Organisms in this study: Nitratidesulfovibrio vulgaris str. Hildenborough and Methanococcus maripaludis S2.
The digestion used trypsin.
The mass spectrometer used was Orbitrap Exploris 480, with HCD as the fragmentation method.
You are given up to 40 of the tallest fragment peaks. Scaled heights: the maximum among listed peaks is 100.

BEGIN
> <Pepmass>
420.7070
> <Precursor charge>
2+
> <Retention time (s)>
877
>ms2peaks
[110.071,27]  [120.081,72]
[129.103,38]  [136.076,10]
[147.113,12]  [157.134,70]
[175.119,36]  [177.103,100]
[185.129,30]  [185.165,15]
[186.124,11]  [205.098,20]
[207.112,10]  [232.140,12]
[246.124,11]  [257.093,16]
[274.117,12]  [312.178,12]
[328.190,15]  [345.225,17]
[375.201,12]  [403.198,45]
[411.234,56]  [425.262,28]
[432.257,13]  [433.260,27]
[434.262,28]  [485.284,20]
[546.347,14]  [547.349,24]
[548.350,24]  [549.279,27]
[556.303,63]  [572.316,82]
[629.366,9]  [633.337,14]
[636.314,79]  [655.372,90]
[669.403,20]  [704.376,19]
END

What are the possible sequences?
  GFSGM[Oxidation]IGR 0.99

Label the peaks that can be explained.
y1 (175.12), y2 (232.14), y3 (345.23), y5 (549.28), y6 (636.31), b2 (205.10), y5-CH4SO (485.28), y6-CH4SO (572.32), b3-H2O (274.12), a2 (177.10), F immonium (120.08)

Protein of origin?
Glutamyl-tRNA(Gln) amidotransferase subunit E (gatE, Q6LXT2, Methanococcus maripaludis), residues 312 to 319.

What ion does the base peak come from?
Peak at m/z 177.103, assigned a2: the first 2 residues (GF), charge 1+, minus CO.

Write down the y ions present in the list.
y1, y2, y3, y5 and y6.